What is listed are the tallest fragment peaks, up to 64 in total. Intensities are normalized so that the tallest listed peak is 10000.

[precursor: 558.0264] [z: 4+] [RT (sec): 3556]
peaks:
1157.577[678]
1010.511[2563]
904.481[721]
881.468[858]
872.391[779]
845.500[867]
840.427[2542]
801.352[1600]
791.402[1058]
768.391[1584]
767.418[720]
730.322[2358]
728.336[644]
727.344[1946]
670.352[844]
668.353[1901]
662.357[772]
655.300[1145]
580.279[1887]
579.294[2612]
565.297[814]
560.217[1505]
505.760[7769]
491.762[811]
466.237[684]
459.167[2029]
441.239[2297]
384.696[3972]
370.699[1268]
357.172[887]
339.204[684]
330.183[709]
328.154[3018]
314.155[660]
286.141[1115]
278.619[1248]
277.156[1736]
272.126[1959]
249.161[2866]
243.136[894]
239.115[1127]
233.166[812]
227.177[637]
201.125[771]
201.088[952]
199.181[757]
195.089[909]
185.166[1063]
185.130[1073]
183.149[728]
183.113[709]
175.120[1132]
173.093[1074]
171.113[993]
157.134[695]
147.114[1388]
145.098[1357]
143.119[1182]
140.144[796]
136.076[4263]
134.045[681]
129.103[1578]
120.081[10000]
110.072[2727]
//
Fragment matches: 134.045 [y1] | 459.167 [y4] | 560.217 [y5] | 730.322 [y7] | 801.352 [y8] | 872.391 [y9] | 278.619 [b4^2] | 655.300 [b5] | 328.154 [b5^2] | 768.391 [b6] | 384.696 [b6^2] | 881.468 [b7] | 441.239 [b7^2] | 1010.511 [b8] | 505.760 [b8^2] | 1157.577 [b9] | 579.294 [b9^2] | 670.352 [b11-H2O^2] | 143.119 [GI-CO internal] | 145.098 [TA-CO internal] | 171.113 [GI internal] | 173.093 [TA internal] | 183.113 [VT-H2O internal] | 195.089 [HG internal] | 199.181 [LL-CO internal] | 201.125 [VT internal] | 227.177 [LL internal] | 239.115 [TH internal] | 243.136 [LE internal] | 110.072 [imm(H)] | 120.081 [imm(F)]
Best match: RDHM[+15.9949]VLLEFVTAAGITHGMD
Match confidence: very likely, 95%
Runners-up: none
Calculated mass: 2228.0718 Da | Precursor mass error: +2.1 ppm | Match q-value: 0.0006 | Source protein: Green fluorescent protein (GFP, P42212) | Position in protein: 215-234 | Observed mass: 2228.076 Da | Peptide ends: one end was not made by the enzyme

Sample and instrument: Proteins were subjected to digestion with trypsin. Fragmentation was done with HCD.